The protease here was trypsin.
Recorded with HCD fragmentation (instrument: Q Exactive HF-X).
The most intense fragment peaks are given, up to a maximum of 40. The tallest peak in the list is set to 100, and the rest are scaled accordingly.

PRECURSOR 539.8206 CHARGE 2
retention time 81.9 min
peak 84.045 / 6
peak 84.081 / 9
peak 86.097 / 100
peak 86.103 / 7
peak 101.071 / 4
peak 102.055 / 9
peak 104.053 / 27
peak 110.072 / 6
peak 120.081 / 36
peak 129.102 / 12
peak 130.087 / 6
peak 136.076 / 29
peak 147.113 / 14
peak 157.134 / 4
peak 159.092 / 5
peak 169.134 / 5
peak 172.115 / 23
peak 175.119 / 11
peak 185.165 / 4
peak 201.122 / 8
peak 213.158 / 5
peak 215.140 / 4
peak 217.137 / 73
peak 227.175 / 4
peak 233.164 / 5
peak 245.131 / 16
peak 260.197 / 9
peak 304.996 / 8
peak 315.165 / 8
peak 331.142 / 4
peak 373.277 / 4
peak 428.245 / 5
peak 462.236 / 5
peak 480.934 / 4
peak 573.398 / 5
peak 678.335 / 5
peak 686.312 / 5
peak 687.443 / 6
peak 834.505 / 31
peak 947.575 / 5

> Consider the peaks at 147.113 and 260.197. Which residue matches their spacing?
The distance between the peaks is 113.084, which fits the residue mass of leucine or isoleucine (L/I), 113.084.

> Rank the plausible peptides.
MLFNSLIIK
Certainty: 0.99
Other contenders: none in contention

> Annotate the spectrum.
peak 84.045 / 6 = ?
peak 84.081 / 9 = immonium K-NH3
peak 86.097 / 100 = immonium L/I
peak 86.103 / 7 = ?
peak 101.071 / 4 = ?
peak 102.055 / 9 = ?
peak 104.053 / 27 = immonium M
peak 110.072 / 6 = ?
peak 120.081 / 36 = immonium F
peak 129.102 / 12 = y1-H2O
peak 130.087 / 6 = y1-NH3
peak 136.076 / 29 = ?
peak 147.113 / 14 = y1
peak 157.134 / 4 = ?
peak 159.092 / 5 = ?
peak 169.134 / 5 = ?
peak 172.115 / 23 = ?
peak 175.119 / 11 = ?
peak 185.165 / 4 = ?
peak 201.122 / 8 = int SL
peak 213.158 / 5 = ?
peak 215.140 / 4 = ?
peak 217.137 / 73 = a2
peak 227.175 / 4 = int LI
peak 233.164 / 5 = ?
peak 245.131 / 16 = b2
peak 260.197 / 9 = y2
peak 304.996 / 8 = ?
peak 315.165 / 8 = int NSL
peak 331.142 / 4 = ?
peak 373.277 / 4 = y3
peak 428.245 / 5 = ?
peak 462.236 / 5 = int LFNS
peak 480.934 / 4 = ?
peak 573.398 / 5 = y5
peak 678.335 / 5 = ?
peak 686.312 / 5 = ?
peak 687.443 / 6 = y6
peak 834.505 / 31 = y7
peak 947.575 / 5 = ?

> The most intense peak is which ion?
m/z 86.097 is immonium L/I: the immonium ion of leucine or isoleucine.

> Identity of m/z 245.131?
The annotation at m/z 245.131 is b2, which stands for the first 2 residues (ML), charge 1+.

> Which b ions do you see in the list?
b2.